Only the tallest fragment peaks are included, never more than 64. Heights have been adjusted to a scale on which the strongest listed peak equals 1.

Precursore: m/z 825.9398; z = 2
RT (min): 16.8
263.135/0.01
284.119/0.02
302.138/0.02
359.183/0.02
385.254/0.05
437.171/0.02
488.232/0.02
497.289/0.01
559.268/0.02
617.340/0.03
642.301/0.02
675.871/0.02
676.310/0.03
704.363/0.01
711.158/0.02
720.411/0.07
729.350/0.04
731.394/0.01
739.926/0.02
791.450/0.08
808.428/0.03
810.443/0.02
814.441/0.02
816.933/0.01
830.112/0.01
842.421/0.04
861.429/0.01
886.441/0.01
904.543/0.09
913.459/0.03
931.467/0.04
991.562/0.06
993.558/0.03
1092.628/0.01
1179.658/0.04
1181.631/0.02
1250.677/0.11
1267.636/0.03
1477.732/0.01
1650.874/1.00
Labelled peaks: 284.119 [b3-H2O], 302.138 [b3], 385.254 [y3], 559.268 [b6], 642.301 [b7-H2O], 720.411 [y6], 731.394 [y14-NH3++], 791.450 [y7], 816.933 [precursor-H2O++], 842.421 [b9-H2O], 904.543 [y8], 913.459 [b10-H2O], 931.467 [b10], 991.562 [y9], 1250.677 [y12], 1650.874 [precursor]
Peptide matches:
  ATEVASTSLAPTHPIR: near certain
Modified residues: none
Formula: C71H119N21O24
Theoretical neutral mass: 1649.8737 Da
Intensity explained: 77%
Bonds covered: 8 of 15
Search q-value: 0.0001
Organism: Periconia digitata
Specificity: one end was not made by the enzyme

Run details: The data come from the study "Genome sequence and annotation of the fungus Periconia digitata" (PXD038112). Biological source: Periconia digitata. Experimental condition: strain: Y3 (CNCM I-4278); material: mycelium. Proteins were subjected to digestion with trypsin. Instrument of acquisition: timsTOF Pro.